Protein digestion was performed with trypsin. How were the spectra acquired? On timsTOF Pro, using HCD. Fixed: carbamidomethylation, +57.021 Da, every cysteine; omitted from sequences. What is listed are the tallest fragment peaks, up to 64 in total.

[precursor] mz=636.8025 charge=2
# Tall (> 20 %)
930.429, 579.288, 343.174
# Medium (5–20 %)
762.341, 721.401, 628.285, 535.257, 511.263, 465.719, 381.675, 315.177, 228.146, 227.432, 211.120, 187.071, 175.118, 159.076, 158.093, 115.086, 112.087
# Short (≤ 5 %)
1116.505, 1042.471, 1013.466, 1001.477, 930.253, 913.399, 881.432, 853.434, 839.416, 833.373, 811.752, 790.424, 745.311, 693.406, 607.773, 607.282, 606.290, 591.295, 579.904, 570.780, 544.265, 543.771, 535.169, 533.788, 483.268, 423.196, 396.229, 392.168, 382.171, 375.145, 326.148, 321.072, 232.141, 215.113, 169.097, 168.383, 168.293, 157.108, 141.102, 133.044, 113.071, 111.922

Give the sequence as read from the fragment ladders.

The precursor sits at m/z 636.8025 with charge 2+, so the neutral mass is 1271.590 Da.

y series read C-terminus first; origin at water plus a proton (19.018):
y1 175.118: +156.100 = R
y2 232.141: +57.023 = G
y3 392.168: +160.027 = C(+57.02)
y? 762.341: +370.173 = residues not identified by this step
y? 833.373: +71.032 = A
y? 930.429: +97.056 = P
The whole peptide (MH+) lies 342.17 above the last y ion, matching a gap, perhaps R + W

We read the b series from the N-terminus, starting from a proton (1.007):
b? 187.071: +186.064 = a gap, perhaps W, or A + D, or E + G
b? 343.174: +156.103 = R
b? 511.263: +168.089 = a gap, perhaps A + P
b? 721.401: +210.138 = a gap, perhaps L/I + P
b? 881.432: +160.031 = C(+57.02)
From the final b ion to the full peptide (MH+, water subtracted): 373.16 = residues not identified by this step

Combined: {186.064}RPA{210.138}CCGR. These steps give only the mass of each gap.

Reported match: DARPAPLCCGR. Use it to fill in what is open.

186.064 Da is DA, whose residues add up to 186.064.
210.138 Da is PL, whose residues add up to 210.137.
Calculated mass 1271.586 Da; observed 1271.590 Da.

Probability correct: 99%
Identified fragments:
- immonium R-NH3, 112.087
- immonium C(cam), 133.044
- internal PA-CO, 141.102
- y1-H2O, 157.108
- y1-NH3, 158.093
- a2, 159.076
- internal PA, 169.097
- y1, 175.118
- b2, 187.071
- y2-NH3, 215.113
- internal AR, 228.146
- y2, 232.141
- a3, 315.177
- internal CC, 321.072
- b3-NH3, 326.148
- b3, 343.174
- y3-NH3, 375.145
- y6^2, 381.675
- y3, 392.168
- b4-NH3, 423.196
- y8^2, 465.719
- a5, 483.268
- b5, 511.263
- y4-NH3, 535.169
- y9-NH3^2, 535.257
- y9^2, 543.771
- y10-NH3^2, 570.780
- y10^2, 579.288
- b6-NH3, 591.295
- parent-NH3^2, 628.285
- a7, 693.406
- b7, 721.401
- y6-NH3, 745.311
- y6, 762.341
- y7, 833.373
- a8, 853.434
- b8, 881.432
- y8-NH3, 913.399
- y8, 930.429